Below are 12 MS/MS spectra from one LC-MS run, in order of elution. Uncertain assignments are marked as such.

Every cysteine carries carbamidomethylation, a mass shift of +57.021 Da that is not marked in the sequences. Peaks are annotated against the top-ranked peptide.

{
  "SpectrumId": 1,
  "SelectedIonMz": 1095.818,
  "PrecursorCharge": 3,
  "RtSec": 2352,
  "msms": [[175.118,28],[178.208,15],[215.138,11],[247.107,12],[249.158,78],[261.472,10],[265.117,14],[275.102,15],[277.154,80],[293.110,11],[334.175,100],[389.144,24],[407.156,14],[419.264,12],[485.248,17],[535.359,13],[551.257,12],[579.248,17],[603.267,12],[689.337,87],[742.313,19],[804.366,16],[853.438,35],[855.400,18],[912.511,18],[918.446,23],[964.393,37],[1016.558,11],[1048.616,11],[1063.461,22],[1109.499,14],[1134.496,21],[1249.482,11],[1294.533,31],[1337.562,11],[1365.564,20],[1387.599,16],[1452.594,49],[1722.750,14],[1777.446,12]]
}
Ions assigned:
- 175.118: y1
- 485.248: y3
- 689.337: y5
- 804.366: y6
- 964.393: y7
- 1063.461: y8
- 1134.496: y9
- 1294.533: y10
- 1365.564: y11
- 1452.594: y12
- 277.154: b2
- 334.175: b3
- 249.158: a2
- 579.248: internal-PSEQH
- 742.313: internal-PSEQHY
Possible sequences:
- YLGLPSEQHYLNM[Oxidation]GGGVSACAVCDGFFYR selected as M+1 (prob. 80%)
- YLGLPSEQH[Oxidation]YLNMGGGVSACAVCDGFFYR selected as M+1 (prob. 5%)
Localization is not certain.
Protein: Thioredoxin reductase (Fjoh_0199, A5FNI6); Observed mass: 3284.432 Da (M+1 peak)

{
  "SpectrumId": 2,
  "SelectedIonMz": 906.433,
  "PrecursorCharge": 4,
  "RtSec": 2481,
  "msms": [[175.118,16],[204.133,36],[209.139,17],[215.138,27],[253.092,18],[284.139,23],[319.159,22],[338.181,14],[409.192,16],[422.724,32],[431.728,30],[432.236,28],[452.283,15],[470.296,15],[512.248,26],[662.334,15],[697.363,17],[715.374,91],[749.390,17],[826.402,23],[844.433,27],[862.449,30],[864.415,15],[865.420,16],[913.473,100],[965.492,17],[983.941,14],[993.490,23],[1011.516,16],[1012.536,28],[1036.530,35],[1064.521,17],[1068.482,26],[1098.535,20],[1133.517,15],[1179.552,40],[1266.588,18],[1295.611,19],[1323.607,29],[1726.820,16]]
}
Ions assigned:
- 204.133: y2
- 319.159: y3
- 715.374: y6
- 913.473: y8
- 1012.536: y9
- 965.492: y17 2+
- 253.092: b2
- 409.192: b3
- 662.334: b6
- 862.449: b8
- 431.728: b8 2+
- 993.490: b9
- 1064.521: b10
- 1179.552: b11
- 1266.588: b12
- 1323.607: b13
- 697.363: y6-H2O
- 844.433: b8-H2O
- 422.724: b8-H2O 2+
- 1036.530: a10
- 1295.611: a13
- 215.138: internal-IT
- 284.139: internal-PW
- 338.181: internal-THV
- 512.248: internal-PWLD
Possible sequences:
- HDRPGVLSMAN[Deamidated]SGPGTNGSQFFITHVPTPWLDGK selected as M+1 (prob. 85%)
Modified residues: deamidation on N11; Calculated mass: 3620.7471 Da; Share of listed intensity explained: 73%; Backbone bonds with an ion: 15 of 33; Protein: Peptidyl-prolyl cis-trans isomerase (Fjoh_2191, A5FHU6); Observed mass: 3621.703 Da (M+1 peak)

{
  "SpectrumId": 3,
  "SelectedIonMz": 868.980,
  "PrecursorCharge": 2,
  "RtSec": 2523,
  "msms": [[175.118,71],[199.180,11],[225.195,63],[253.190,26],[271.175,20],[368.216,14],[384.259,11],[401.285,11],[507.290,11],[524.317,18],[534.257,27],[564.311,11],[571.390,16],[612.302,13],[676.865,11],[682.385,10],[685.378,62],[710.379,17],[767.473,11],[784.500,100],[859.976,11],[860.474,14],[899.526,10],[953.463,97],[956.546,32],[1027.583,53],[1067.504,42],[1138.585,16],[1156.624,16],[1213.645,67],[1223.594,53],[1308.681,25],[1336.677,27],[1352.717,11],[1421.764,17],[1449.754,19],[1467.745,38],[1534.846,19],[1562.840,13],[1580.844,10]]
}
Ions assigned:
- 175.118: y1
- 401.285: y3
- 571.390: y5
- 784.500: y7
- 899.526: y8
- 956.546: y9
- 1027.583: y10
- 1156.624: y11
- 1213.645: y12
- 685.378: y13 2+
- 253.190: b2
- 368.216: b3
- 524.317: b4
- 710.379: b6
- 953.463: b9
- 1067.504: b10
- 534.257: b10 2+
- 1223.594: b12
- 612.302: b12 2+
- 1336.677: b13
- 1449.754: b14
- 1562.840: b15
- 271.175: y2-NH3
- 384.259: y3-NH3
- 767.473: y7-NH3
- 1352.717: y13-NH3
- 676.865: y13-NH3 2+
- 1467.745: y14-NH3
- 1580.844: y15-NH3
- 507.290: b4-NH3
- 564.311: b5-NH3
- 225.195: a2
- 682.385: a6
- 1308.681: a13
- 1421.764: a14
- 1534.846: a15
- 859.976: parent-H2O 2+
- 860.474: parent-NH3 2+
Possible sequences:
- [Delta:H(2)C(2)]-ILDRGEAGDNVGLLLR (prob. 90%)
Modified residues: an acetaldehyde adduct on the N-terminus; Calculated mass: 1735.9581 Da; Share of listed intensity explained: 98%; Backbone bonds with an ion: 14 of 15; Protein: Elongation factor Tu (tuf, A5FIJ9); Observed mass: 1735.945 Da

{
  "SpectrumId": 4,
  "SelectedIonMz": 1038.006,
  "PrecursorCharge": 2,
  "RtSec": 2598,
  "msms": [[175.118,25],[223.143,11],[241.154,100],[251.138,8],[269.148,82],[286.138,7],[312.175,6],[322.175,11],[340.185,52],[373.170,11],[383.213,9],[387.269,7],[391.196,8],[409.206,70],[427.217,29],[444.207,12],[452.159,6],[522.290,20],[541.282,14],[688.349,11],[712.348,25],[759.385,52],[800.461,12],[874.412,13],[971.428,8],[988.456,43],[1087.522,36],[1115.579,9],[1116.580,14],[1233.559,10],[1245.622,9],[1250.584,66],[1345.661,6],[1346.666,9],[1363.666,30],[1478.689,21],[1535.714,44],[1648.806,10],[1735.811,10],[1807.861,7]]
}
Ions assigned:
- 175.118: y1
- 312.175: y2
- 383.213: y3
- 541.282: y5
- 688.349: y6
- 759.385: y7
- 874.412: y8
- 988.456: y9
- 1087.522: y10
- 1250.584: y11
- 1363.666: y12
- 1478.689: y13
- 1535.714: y14
- 1648.806: y15
- 269.148: b2
- 340.185: b3
- 427.217: b4
- 712.348: b7
- 971.428: y9-NH3
- 1233.559: y11-NH3
- 1345.661: y12-H2O
- 251.138: b2-H2O
- 322.175: b3-H2O
- 409.206: b4-H2O
- 522.290: b5-H2O
- 241.154: a2
- 286.138: internal-LGD
- 373.170: internal-SLGD
- 1346.666: y12-H2O iso1
Possible sequences:
- [Delta:H(2)C(2)]-ELASLGDIYVNDAFGTAHR (prob. 85%)
Modified residues: an acetaldehyde adduct on the N-terminus; Calculated mass: 2074.0120 Da; Share of listed intensity explained: 89%; Backbone bonds with an ion: 16 of 18; Protein: Phosphoglycerate kinase (pgk, A1E5U7); Observed mass: 2073.997 Da

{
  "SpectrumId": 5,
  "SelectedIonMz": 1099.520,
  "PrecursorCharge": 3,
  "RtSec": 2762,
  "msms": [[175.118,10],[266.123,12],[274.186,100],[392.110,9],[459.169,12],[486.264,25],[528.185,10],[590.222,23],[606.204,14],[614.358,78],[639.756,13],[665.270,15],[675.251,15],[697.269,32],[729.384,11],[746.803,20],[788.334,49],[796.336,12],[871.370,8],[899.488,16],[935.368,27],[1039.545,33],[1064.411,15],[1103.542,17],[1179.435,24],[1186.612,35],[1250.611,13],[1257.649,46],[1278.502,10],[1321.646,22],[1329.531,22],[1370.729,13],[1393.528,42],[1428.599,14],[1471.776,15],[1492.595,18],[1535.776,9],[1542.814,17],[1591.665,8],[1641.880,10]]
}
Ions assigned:
- 175.118: y1
- 274.186: y2
- 486.264: y4
- 614.358: y5
- 729.384: y6
- 899.488: y8
- 1103.542: y10
- 1250.611: y11
- 1321.646: y12
- 1535.776: y14
- 266.123: b2
- 935.368: b7
- 1064.411: b8
- 1179.435: b9
- 590.222: b9 2+
- 1278.502: b10
- 639.756: b10 2+
- 1393.528: b11
- 697.269: b11 2+
- 1492.595: b12
- 746.803: b12 2+
- 1591.665: b13
- 796.336: b13 2+
- 1039.545: y10-CH4SO
- 1186.612: y11-CH4SO
- 1257.649: y12-CH4SO
- 1370.729: y13-CH4SO
- 1471.776: y14-CH4SO
- 1542.814: y15-CH4SO
- 1641.880: y16-CH4SO
- 459.169: internal-EDVD
Possible sequences:
- HQDM[Dioxidation]FLMEDVDVVVATIAFGM[Oxidation]GIDKPDVR (prob. 60%)
- HQDMFLM[Dioxidation]EDVDVVVATIAFGM[Oxidation]GIDKPDVR (prob. 30%)
Localization is not certain.
Protein: DNA helicase RecQ (Fjoh_0281, A5FNA4); Observed mass: 3295.538 Da

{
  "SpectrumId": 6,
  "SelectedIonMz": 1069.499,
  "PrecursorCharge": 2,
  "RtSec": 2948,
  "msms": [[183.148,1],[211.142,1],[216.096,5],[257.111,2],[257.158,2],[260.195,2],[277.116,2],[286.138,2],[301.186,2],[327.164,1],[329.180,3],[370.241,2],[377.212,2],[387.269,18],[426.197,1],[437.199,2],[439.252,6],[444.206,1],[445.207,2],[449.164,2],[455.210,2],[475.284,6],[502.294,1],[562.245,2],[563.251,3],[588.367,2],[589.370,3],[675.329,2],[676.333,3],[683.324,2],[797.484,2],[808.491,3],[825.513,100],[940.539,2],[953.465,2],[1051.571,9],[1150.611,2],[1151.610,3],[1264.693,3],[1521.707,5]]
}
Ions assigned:
- 377.212: y3
- 953.465: y8
- 1521.707: y13
- 257.111: b2
- 675.329: y6-NH3
Possible sequences:
- [Acetyl]-VDFNVPLDENFNVTDTTR (prob. 40%)
Observed mass: 2136.983 Da

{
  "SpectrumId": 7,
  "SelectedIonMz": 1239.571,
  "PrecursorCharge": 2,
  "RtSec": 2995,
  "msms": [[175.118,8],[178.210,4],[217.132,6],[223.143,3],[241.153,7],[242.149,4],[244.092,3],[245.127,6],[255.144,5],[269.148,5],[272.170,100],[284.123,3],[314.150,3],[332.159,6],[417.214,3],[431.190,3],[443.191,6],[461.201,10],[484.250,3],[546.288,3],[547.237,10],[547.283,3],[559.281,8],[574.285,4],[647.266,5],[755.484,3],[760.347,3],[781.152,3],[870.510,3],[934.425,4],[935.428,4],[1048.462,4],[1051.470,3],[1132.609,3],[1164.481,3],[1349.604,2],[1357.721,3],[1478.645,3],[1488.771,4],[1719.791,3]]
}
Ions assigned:
- 175.118: y1
- 272.170: y2
- 484.250: y4
- 934.425: y8
- 1048.462: y9
- 284.123: b3
- 431.190: b4
- 647.266: b6
- 760.347: b7
- 255.144: y2-NH3
- 217.132: internal-PF-CO
- 242.149: internal-LQ
- 245.127: internal-PF
- 314.150: internal-PFS-H2O
- 332.159: internal-PFS
- 461.201: internal-PFSE
- 574.285: internal-PFSEI
- 935.428: y8 iso1
Possible sequences:
- DAPFSEILQEAIDNGYTEPDPR selected as M+1 (prob. 90%)
Modified residues: none; Calculated mass: 2476.1394 Da; Share of listed intensity explained: 67%; Backbone bonds with an ion: 9 of 21; Protein: Aspartate kinase (Fjoh_1494, A5FJU6); Observed mass: 2477.127 Da (M+1 peak)

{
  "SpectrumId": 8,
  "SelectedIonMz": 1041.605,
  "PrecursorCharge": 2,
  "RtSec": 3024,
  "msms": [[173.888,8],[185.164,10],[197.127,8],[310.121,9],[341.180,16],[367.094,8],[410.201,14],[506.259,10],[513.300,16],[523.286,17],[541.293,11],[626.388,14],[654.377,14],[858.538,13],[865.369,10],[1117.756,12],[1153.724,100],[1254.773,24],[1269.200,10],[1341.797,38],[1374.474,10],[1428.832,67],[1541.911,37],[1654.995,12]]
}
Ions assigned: -
Possible sequences: unidentified
Observed mass: 2081.195 Da

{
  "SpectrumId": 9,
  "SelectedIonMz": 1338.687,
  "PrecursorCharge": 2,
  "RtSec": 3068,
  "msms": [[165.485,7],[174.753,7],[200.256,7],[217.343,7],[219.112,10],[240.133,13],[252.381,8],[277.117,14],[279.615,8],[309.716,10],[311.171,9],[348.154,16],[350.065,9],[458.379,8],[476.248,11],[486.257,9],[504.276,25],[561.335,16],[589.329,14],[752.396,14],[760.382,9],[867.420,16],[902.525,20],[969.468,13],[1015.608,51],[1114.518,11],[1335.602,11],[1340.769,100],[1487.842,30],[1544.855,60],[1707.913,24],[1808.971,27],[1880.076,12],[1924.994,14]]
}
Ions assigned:
- 504.276: y4
- 902.525: y8
- 1015.608: y9
- 1340.769: y12
- 1487.842: y13
- 1544.855: y14
- 1707.913: y15
- 1808.971: y16
- 476.248: b4
- 589.329: b5
- 752.396: b6
- 867.420: b7
- 1335.602: b11
- 486.257: y4-H2O
- 561.335: a5
- 219.112: internal-AF
- 277.117: internal-FE
- 348.154: internal-AFE
Possible sequences:
- KAFELYDTYGFPIDLTALILSER selected as M+1 (prob. 90%)
Modified residues: none; Calculated mass: 2674.3894 Da; Share of listed intensity explained: 75%; Backbone bonds with an ion: 11 of 22; Protein: Alanine--tRNA ligase (alaS, A5FIP9); Observed mass: 2675.359 Da (M+1 peak)

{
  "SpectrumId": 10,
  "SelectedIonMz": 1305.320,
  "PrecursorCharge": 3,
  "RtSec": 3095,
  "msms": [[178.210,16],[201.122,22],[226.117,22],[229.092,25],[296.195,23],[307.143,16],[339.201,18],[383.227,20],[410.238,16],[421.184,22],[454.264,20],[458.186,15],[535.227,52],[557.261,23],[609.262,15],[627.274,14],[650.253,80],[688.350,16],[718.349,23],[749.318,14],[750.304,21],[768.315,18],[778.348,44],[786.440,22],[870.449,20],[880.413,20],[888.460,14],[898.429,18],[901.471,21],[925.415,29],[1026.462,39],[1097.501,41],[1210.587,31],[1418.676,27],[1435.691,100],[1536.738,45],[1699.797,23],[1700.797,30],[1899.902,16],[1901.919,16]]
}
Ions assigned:
- 307.143: y2
- 421.184: y3
- 535.227: y4
- 650.253: y5
- 778.348: y6
- 925.415: y7
- 1026.462: y8
- 1097.501: y9
- 1210.587: y10
- 1435.691: y12
- 718.349: y12 2+
- 1536.738: y13
- 1699.797: y14
- 1899.902: y16
- 557.261: b5
- 1418.676: y12-NH3
- 627.274: b6-NH3
- 898.429: b9-NH3
- 201.122: internal-SI
- 226.117: internal-PQ
- 229.092: internal-NN
- 339.201: internal-PQL
- 410.238: internal-PQLA
- 1700.797: y14 iso1
Possible sequences:
- ITNNNSASIISLVTASTDLVSLYTPQLATFKN[Deamidated]NNCK (prob. 30%)
- ITNNNSASIISLVTASTDLVSLYTPQLATFKNN[Deamidated]NCK (prob. 10%)
Localization is not certain.
Observed mass: 3912.938 Da

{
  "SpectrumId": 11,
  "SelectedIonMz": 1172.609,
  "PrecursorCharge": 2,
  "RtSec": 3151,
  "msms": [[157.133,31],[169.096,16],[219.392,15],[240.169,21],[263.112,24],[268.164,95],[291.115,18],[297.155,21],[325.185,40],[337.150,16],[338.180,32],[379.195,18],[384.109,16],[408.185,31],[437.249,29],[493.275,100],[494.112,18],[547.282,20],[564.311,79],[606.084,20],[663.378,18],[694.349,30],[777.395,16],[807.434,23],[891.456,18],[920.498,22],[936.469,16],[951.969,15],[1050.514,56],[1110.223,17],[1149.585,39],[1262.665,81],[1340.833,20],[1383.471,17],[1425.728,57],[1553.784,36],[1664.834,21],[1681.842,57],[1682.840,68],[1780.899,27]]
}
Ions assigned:
- 338.180: y2
- 437.249: y3
- 694.349: y5
- 807.434: y6
- 936.469: y7
- 1050.514: y8
- 1149.585: y9
- 1262.665: y10
- 1425.728: y11
- 1553.784: y12
- 777.395: y12 2+
- 1681.842: y13
- 1780.899: y14
- 268.164: b2
- 325.185: b3
- 493.275: b5
- 564.311: b6
- 663.378: b7
- 547.282: b6-NH3
- 240.169: a2
- 169.096: internal-PA
- 297.155: internal-GPAA
- 1682.840: y13 iso1
Possible sequences:
- [Delta:H(2)C(2)]-IQGPAAVQQYLVNEIQEVYR (prob. 85%)
Modified residues: an acetaldehyde adduct on the N-terminus; Calculated mass: 2343.2223 Da; Share of listed intensity explained: 74%; Backbone bonds with an ion: 15 of 19; Protein: DNA-directed RNA polymerase subunit beta' (rpoC, A5FIJ4); Observed mass: 2343.203 Da

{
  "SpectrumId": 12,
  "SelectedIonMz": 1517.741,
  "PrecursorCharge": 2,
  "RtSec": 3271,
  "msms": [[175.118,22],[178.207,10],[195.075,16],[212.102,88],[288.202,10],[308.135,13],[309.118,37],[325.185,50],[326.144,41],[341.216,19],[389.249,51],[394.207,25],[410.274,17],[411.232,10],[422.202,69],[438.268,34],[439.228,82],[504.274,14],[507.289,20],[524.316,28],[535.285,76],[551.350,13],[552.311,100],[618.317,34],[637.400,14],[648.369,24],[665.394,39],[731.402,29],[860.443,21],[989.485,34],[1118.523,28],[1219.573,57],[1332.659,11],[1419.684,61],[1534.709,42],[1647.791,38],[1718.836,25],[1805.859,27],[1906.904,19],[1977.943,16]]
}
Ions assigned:
- 175.118: y1
- 288.202: y2
- 389.249: y3
- 504.274: y4
- 618.317: y5
- 731.402: y6
- 860.443: y7
- 989.485: y8
- 1118.523: y9
- 1219.573: y10
- 1332.659: y11
- 1419.684: y12
- 1534.709: y13
- 1647.791: y14
- 1718.836: y15
- 1805.859: y16
- 1906.904: y17
- 1977.943: y18
- 212.102: b2
- 326.144: b3
- 439.228: b4
- 552.311: b5
- 665.394: b6
- 195.075: b2-NH3
- 308.135: b3-H2O
- 309.118: b3-NH3
- 422.202: b4-NH3
- 535.285: b5-NH3
- 648.369: b6-NH3
- 411.232: a4
- 524.316: a5
- 637.400: a6
- 325.185: internal-PNL
- 341.216: internal-NLL
- 438.268: internal-PNLL
- 551.350: internal-PNLLI
Possible sequences:
- NPNLLIFDEATSALDSITEEEINDTIR selected as M+1 (prob. 99%)
Modified residues: none; Calculated mass: 3032.4826 Da; Share of listed intensity explained: 95%; Backbone bonds with an ion: 23 of 26; Protein: ABC transporter related (Fjoh_1895, A5FIN6); Observed mass: 3033.467 Da (M+1 peak)

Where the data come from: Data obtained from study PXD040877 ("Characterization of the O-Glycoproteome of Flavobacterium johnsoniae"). The sample is from Flavobacterium johnsoniae UW101. Conditions of this sample: strain: UW101; material: soluble fraction; extract: SDS-PAGE gel bands, trypsin digest. The peptides result from digestion with trypsin. Instrument | Orbitrap Fusion Lumos.